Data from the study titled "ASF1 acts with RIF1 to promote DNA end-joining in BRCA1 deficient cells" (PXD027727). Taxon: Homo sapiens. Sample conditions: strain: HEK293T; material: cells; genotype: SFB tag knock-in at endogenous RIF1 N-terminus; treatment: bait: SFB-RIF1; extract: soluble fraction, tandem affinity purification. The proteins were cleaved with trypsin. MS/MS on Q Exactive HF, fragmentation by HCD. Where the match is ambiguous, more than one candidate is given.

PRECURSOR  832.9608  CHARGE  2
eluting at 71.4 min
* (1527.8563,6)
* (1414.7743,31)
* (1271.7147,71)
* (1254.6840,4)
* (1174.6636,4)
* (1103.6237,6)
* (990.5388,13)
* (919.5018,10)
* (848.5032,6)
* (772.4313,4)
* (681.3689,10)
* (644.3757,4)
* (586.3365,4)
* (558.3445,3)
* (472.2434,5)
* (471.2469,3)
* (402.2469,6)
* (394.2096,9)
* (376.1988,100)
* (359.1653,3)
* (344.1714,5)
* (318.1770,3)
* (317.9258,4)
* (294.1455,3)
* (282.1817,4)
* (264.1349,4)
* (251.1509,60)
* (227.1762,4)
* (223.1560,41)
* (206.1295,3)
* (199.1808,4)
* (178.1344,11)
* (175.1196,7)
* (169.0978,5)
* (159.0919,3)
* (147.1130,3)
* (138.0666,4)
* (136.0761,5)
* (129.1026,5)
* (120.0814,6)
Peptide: HLE[+14.0157]PALAFQLELNR (prob. 0.90)
Formula: C76H121N21O21
Explained intensity: 80%
Cleavages seen: 11 of 13
Order taken from the database: L10-E11, L12-N13
Annotated peaks: 120.0814: imm F; 169.0978: PA internal; 175.1196: y1; 223.1560: a2; 251.1509: b2; 282.1817: PAL internal; 376.1988: b3-H2O; 394.2096: b3; 402.2469: y3; 644.3757: y5; 772.4313: y6; 919.5018: y7; 990.5388: y8; 1103.6237: y9; 1174.6636: y10; 1254.6840: y11-NH3; 1271.7147: y11; 1414.7743: y12; 1527.8563: y13